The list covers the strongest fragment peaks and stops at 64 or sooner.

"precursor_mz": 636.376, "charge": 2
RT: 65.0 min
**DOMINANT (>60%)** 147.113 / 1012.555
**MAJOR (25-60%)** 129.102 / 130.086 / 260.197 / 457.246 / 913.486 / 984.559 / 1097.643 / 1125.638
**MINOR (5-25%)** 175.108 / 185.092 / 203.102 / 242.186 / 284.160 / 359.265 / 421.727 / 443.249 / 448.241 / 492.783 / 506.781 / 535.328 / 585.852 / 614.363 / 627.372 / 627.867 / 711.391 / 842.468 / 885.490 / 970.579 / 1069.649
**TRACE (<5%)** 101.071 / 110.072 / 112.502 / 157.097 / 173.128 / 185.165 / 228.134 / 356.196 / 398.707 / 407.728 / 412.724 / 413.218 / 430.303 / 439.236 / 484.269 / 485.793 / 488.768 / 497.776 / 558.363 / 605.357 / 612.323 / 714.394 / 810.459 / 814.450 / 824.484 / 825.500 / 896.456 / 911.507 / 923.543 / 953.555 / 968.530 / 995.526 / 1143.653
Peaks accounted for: 147.11 y1, 260.20 y2, 359.27 y3, 430.30 y4, 558.36 y6, 970.58 y9, 485.79 y9²⁺, 1069.65 y10, 535.33 y10²⁺, 585.85 y11²⁺, 203.10 b2, 714.39 b6, 421.73 b8²⁺, 913.49 b9, 457.25 b9²⁺, 1012.56 b10, 506.78 b10²⁺, 1125.64 b11, 129.10 y1-H2O, 130.09 y1-NH3, 242.19 y2-H2O, 825.50 y8-NH3, 953.56 y9-NH3, 185.09 b2-H2O, 284.16 b3-H2O, 412.72 b8-H2O²⁺, 413.22 b8-NH3²⁺, 896.46 b9-NH3, 448.24 b9-H2O²⁺, 995.53 b10-NH3, 497.78 b10-H2O²⁺, 175.11 a2, 885.49 a9, 984.56 a10, 1097.64 a11, 627.37 prec-H2O²⁺, 627.87 prec-NH3²⁺, 228.13 internal-VQ, 101.07 Q immonium
Candidate peptides:
* TTVQQRGAAVIK: secure, 99%
Calculated monoisotopic mass: 1270.7357 Da; Share of listed intensity explained: 88%; Bonds covered: 8 of 11; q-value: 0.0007; Protein match: Malate dehydrogenase, cytoplasmic (Mdh1, P14152); Specificity: one end was not made by the enzyme; Residues the ladder does not order: Q4-R6, G7-A8

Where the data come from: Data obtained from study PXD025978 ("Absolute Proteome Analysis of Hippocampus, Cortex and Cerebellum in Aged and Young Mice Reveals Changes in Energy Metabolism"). The sample was sourced from Mus musculus. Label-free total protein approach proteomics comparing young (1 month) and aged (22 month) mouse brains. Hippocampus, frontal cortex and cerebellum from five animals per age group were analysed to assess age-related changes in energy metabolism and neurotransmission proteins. Experimental condition: strain: C57BL/10J; extract: SDS lysate, MED FASP LysC and trypsin digest. The sample was digested using trypsin. Recorded with HCD fragmentation (instrument: Q Exactive HF).